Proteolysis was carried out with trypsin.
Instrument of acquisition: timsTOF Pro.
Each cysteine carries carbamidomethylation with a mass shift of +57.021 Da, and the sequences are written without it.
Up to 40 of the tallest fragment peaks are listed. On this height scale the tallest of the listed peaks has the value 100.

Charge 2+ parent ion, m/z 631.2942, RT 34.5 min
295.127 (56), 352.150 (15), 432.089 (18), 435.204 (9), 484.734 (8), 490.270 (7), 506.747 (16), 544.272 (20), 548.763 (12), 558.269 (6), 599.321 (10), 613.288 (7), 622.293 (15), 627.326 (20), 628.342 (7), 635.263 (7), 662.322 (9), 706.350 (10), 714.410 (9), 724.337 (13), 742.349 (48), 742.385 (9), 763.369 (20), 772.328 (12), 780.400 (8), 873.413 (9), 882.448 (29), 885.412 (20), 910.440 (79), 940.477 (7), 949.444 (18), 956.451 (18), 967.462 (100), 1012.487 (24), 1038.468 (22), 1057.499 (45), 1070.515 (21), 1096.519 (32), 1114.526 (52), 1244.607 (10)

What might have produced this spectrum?
  GFTALHDPAGFE, 99%

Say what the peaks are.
{"295.127": "y(2)+", "352.150": "y(3)+", "490.270": "b(5)+", "548.763": "b(11)-H2O++", "622.293": "precursor-H2O++", "627.326": "b(6)+", "635.263": "y(6)+", "724.337": "b(7)-H2O+", "742.349": "b(7)+", "772.328": "y(7)+", "882.448": "a(9)+", "885.412": "y(8)+", "910.440": "b(9)+", "949.444": "b(10)-H2O+", "956.451": "y(9)+", "967.462": "b(10)+", "1057.499": "y(10)+", "1096.519": "b(11)-H2O+", "1114.526": "b(11)+"}

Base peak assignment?
m/z 967.462 corresponds to b(10)+, i.e. the first 10 residues (GFTALHDPAG), charge 1+.